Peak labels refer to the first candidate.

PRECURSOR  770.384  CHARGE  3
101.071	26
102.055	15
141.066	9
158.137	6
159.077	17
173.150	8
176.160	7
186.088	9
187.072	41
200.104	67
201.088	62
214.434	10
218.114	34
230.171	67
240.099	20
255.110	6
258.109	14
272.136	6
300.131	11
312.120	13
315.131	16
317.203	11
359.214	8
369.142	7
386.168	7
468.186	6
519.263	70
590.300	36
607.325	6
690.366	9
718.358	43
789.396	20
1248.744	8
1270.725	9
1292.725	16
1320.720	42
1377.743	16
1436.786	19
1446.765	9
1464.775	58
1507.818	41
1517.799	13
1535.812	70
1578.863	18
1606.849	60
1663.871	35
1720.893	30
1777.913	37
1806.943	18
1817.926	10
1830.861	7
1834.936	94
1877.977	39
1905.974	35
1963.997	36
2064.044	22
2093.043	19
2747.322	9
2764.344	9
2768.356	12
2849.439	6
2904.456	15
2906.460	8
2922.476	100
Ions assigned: {"y2 +QA": 218.114, "b1 +[TMT6plex]-S": 317.203, "b3 +SD": 519.263, "b4 +A": 590.300, "b5 +Q": 718.358, "b6 +A": 789.396, "b9 +SSK[TMT6plex]": 1320.720, "b10 +G": 1377.743, "b11 +S": 1464.775, "b12 +A": 1535.812, "b13 +A": 1606.849, "b14 +G": 1663.871, "b15 +G": 1720.893, "b16 +G": 1777.913, "b17 +G": 1834.936, "b18 +A": 1905.974, "y2-18": 200.104, "y2-17": 201.088, "y4-18": 386.168, "b11-18": 1446.765, "b12-18": 1517.799, "a5": 690.366, "a9": 1292.725, "a11": 1436.786, "a12": 1507.818, "a13": 1578.863, "a17": 1806.943, "a18": 1877.977, "internal AS-18": 141.066, "internal AS": 159.077, "internal AGG": 186.088, "internal DA": 187.072, "internal EQ-18": 240.099, "internal EQ": 258.109, "internal DAQ": 315.131, "immonium Q": 101.071, "immonium E": 102.055, "intact tag": 230.171}
Rank 1: [TMT6plex]-SSDAQASSK[TMT6plex]GSAAGGGGAGEQA
Confidence: 0.99
Molecular formula: C86[13C]8H155N27[15N]2O38
Theoretical neutral mass: 2308.1297 Da
Matched intensity: 77%
Backbone bonds with an ion: 16 of 21
Protein match: Actin-related protein 5 (ACTR5, Q9H9F9)
Protein's organism: Homo sapiens
Residues the ladder does not order: S2-D3, S7-K9, G19-E20, Q21-A22

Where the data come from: Species: Homo sapiens. Sample details: strain: iPSC line with NKX2-1 GFP and SFTPC tdTomato reporters; material: iPSC-derived alveolar epithelial type 2 cells; genotype: doxycycline-inducible KRAS G12D in AAVS1; extract: whole proteome; tmt mix: doxycycline vs vehicle. Protease used: trypsin. Acquisition instrument: Q Exactive HF-X. The peak lists were processed by MaxQuant, which moves fragments of known charge to their 1+ m/z.